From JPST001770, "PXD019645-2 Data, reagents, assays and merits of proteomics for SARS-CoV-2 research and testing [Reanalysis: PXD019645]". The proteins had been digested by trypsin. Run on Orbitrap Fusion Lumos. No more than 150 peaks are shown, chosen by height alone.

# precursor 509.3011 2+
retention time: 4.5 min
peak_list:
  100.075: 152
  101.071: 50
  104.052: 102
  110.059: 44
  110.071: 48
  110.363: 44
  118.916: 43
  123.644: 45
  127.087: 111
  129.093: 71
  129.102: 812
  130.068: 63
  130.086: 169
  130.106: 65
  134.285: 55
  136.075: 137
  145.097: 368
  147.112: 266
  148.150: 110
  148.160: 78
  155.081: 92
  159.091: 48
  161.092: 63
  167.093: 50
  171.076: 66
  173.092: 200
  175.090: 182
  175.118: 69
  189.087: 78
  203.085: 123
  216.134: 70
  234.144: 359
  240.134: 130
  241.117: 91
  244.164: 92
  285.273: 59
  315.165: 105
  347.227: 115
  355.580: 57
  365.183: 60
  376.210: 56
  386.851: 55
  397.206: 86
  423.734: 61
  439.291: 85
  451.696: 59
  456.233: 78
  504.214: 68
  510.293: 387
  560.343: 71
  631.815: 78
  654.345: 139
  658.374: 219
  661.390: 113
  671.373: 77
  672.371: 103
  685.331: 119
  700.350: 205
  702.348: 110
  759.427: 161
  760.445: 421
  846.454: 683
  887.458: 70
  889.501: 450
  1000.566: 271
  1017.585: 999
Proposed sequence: KEVTNVISK
Conf.: near certain
Runners-up: none
PTMs: none; Molecular formula: C44H80N12O15; Theoretical neutral mass: 1016.5866 Da; Share of listed intensity explained: 34%; Backbone bonds with an ion: 7 of 8; Residues the ladder does not order: N5-V6
Annotated peaks:
- 147.112: y1
- 234.144: y2
- 347.227: y3
- 560.343: y5
- 661.390: y6
- 760.445: y7
- 889.501: y8
- 671.373: b6
- 129.102: y1-18
- 130.086: y1-17
- 216.134: y2-18
- 240.134: b2-18
- 241.117: b2-17
- 654.345: b6-17
- 315.165: int. VTN
- 130.106: y1-18 M+1